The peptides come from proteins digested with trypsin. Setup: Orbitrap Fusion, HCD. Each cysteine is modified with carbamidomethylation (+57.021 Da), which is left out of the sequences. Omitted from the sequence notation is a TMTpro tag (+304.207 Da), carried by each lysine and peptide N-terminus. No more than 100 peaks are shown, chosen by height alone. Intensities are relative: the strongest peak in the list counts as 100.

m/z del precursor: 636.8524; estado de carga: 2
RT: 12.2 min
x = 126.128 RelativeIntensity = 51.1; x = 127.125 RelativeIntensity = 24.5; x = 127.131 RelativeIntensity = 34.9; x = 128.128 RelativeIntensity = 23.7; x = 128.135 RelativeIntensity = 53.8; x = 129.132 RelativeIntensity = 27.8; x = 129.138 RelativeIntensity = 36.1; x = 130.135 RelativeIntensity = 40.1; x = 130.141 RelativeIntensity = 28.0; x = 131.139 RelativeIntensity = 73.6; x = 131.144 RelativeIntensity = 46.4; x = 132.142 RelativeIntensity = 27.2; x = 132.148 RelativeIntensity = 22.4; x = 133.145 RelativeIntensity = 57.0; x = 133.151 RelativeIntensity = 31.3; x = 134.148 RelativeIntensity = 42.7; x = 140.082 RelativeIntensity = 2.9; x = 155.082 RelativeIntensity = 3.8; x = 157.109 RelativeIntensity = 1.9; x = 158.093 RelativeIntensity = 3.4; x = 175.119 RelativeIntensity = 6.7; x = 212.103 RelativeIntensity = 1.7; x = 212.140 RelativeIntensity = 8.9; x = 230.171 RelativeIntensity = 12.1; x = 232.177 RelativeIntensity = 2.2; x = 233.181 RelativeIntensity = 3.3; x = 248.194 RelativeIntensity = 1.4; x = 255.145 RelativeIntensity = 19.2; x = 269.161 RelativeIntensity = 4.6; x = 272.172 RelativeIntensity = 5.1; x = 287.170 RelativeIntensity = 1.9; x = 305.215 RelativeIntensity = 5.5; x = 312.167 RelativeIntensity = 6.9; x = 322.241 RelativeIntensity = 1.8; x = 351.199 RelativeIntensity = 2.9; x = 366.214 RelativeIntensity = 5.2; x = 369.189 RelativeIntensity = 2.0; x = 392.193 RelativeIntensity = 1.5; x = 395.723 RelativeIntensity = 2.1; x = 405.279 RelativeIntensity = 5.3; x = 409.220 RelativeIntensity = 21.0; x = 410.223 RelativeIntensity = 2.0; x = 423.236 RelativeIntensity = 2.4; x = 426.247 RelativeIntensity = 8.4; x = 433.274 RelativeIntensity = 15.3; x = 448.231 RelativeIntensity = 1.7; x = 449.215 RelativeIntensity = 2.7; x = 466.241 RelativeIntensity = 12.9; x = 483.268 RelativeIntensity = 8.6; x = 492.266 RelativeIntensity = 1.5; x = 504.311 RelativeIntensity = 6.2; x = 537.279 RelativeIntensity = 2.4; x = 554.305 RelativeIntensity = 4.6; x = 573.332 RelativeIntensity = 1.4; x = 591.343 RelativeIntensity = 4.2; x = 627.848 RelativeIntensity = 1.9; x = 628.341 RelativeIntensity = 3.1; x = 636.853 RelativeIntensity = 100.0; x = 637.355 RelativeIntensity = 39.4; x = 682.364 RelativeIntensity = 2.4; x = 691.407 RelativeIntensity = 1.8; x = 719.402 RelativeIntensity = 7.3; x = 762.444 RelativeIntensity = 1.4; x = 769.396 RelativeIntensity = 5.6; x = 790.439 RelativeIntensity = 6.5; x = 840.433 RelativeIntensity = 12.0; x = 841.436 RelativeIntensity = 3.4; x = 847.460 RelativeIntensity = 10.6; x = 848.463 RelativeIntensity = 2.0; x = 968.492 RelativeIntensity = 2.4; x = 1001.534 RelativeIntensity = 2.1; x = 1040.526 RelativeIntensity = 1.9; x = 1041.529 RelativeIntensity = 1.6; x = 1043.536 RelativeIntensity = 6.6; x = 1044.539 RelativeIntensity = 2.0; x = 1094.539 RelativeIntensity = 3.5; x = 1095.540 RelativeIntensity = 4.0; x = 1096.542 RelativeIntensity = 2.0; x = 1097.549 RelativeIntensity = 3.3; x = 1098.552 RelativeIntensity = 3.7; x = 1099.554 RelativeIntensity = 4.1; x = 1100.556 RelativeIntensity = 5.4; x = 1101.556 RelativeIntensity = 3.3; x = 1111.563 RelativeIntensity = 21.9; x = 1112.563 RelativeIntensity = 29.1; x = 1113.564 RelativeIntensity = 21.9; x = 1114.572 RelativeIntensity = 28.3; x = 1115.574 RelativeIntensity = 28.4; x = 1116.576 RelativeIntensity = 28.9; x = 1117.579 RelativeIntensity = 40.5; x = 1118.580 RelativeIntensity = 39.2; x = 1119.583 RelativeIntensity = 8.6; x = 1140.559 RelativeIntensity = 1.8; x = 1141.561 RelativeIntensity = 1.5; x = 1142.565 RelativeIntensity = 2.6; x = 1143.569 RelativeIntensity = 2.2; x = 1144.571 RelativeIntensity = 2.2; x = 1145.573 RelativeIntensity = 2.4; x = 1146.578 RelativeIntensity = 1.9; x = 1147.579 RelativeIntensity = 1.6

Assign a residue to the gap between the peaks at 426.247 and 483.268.
Here the gap is 57.021, a match for glycine (G) with its residue mass of 57.021.

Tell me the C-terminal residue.
Arginine, R.

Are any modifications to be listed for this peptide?
The answer is no.

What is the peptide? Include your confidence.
{"QASQAGPGPR": 0.99}

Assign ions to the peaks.
636.853 = parent 2+; 131.139 = reporter ion; 133.145 = reporter ion; 128.135 = reporter ion; 126.128 = reporter ion; 131.144 = reporter ion; 134.148 = reporter ion; 130.135 = reporter ion; 637.355 = parent 2+ iso1; 129.138 = reporter ion; 127.131 = reporter ion; 133.151 = reporter ion; 130.141 = reporter ion; 129.132 = reporter ion; 132.142 = reporter ion; 127.125 = reporter ion; 128.128 = reporter ion; 132.148 = reporter ion; 409.220 = y4-NH3; 255.145 = y2-NH3; 433.274 = b1; 466.241 = y5-NH3; 840.433 = y9; 847.460 = b6; 483.268 = y5; 426.247 = y4; 719.402 = b4; 312.167 = y3-NH3; 175.119 = y1; 790.439 = b5; 504.311 = b2; 769.396 = y8; 305.215 = intact tag; 405.279 = a1; 272.172 = y2; 554.305 = y6; 591.343 = b3; 158.093 = y1-NH3; 841.436 = y9 iso1; 628.341 = parent-NH3 2+; 682.364 = y7; 537.279 = y6-NH3; 1001.534 = b8; 410.223 = y4-NH3 iso1; 848.463 = b6 iso1; 627.848 = parent-H2O 2+; 157.109 = y1-H2O; 691.407 = a4; 212.103 = int(GPG); 762.444 = a5; 573.332 = b3-H2O

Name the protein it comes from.
Synapsin-1 (Syn1, P09951), residues 601 to 610 (shared; other genes: 1).

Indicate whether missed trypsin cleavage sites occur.
None were missed.

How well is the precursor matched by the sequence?
Using the theoretical m/z of 636.8526, one obtains an error of -0.3 ppm.

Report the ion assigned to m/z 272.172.
Peak m/z 272.172 -> y2: the last 2 residues (PR), charge 1+.